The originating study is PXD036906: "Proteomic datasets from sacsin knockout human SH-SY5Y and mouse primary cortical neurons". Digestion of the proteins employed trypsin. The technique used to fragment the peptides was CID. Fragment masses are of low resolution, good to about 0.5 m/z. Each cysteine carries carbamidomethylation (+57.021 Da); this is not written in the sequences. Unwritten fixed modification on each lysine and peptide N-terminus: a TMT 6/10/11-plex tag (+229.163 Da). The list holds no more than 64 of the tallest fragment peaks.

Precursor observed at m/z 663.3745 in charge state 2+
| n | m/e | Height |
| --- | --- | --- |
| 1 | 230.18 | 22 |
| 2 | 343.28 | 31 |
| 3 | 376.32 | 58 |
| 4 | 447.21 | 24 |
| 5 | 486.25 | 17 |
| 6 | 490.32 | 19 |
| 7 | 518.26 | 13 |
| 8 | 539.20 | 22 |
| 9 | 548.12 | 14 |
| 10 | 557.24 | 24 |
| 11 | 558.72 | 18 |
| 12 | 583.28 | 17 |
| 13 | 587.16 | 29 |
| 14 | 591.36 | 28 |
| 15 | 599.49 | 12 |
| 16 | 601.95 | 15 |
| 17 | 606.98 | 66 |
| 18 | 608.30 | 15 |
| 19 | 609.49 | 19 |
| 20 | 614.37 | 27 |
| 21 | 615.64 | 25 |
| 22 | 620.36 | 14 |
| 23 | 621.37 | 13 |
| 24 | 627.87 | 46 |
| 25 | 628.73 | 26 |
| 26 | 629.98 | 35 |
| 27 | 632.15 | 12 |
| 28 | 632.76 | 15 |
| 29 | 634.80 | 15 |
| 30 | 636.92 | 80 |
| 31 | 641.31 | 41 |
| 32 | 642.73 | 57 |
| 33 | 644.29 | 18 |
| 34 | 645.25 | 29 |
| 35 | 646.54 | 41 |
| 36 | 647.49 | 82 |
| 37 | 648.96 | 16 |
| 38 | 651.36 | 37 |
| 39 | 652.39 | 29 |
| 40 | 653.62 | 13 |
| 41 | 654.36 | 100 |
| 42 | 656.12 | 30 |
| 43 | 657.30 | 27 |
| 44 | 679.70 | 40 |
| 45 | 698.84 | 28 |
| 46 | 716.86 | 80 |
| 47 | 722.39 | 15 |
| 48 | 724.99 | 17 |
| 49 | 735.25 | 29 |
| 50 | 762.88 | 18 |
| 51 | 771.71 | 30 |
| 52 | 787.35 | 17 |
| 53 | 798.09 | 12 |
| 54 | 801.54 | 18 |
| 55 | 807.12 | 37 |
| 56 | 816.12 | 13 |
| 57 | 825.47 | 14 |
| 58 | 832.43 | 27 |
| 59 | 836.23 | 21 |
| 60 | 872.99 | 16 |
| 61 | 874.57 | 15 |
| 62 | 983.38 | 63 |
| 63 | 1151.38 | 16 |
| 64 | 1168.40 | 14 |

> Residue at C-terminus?
Arginine [R].

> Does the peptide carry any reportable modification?
No modifications to list.

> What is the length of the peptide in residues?
Number of residues: 10.

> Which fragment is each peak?
539.20	y5
735.25	y7
836.23	y8
983.38	y9
343.28	b1
490.32	b2
591.36	b3
787.35	b5
874.57	b6
620.36	y6-H2O
654.36	precursor-H2O++

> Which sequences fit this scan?
LFTPVSGGYR
Probability: 99%

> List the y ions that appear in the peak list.
y5, y7, y8 and y9.